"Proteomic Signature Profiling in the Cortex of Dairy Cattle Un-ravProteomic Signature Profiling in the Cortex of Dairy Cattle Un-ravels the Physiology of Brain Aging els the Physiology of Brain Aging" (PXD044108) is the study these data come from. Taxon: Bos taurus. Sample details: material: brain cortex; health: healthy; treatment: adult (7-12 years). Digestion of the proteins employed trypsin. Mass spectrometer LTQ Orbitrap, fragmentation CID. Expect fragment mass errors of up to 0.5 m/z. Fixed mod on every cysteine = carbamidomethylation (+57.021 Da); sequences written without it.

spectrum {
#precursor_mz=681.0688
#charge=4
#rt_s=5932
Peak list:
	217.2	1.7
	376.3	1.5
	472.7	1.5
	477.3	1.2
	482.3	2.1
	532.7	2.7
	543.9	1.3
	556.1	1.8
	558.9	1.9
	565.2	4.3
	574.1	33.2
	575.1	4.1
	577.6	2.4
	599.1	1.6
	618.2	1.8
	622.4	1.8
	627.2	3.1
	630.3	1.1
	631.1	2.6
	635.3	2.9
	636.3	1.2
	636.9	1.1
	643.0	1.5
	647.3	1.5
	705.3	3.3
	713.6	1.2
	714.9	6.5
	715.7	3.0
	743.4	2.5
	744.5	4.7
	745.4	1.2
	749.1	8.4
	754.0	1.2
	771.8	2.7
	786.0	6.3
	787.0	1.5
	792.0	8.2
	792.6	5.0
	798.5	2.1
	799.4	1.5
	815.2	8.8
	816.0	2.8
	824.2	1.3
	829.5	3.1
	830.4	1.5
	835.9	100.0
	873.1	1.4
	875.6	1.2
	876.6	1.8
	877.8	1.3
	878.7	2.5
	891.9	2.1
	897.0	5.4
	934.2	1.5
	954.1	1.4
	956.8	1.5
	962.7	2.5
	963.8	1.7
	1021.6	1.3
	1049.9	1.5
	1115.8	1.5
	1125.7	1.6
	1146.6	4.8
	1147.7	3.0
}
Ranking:
1. SEMEMAHLYSLCDAAHAQ[+0.9840]TEVAKK (0.50)
2. SEMEMAHLYSLCDAAHAQTEVAKK at M+1 (0.40)
From protein: Mitochondrial import receptor subunit TOM70 (TOMM70, Q08E34)
Measured neutral mass: 2720.246 Da
Peak annotations under the best match: 574.1 y(5), 575.1 y(5) isotope, 635.3 y(12) 2+, 749.1 y(20) 3+, 771.8 y(14) 2+, 792.0 y(21) 3+, 815.2 y(15) 2+, 835.9 y(22) 3+, 897.0 y(16) 2+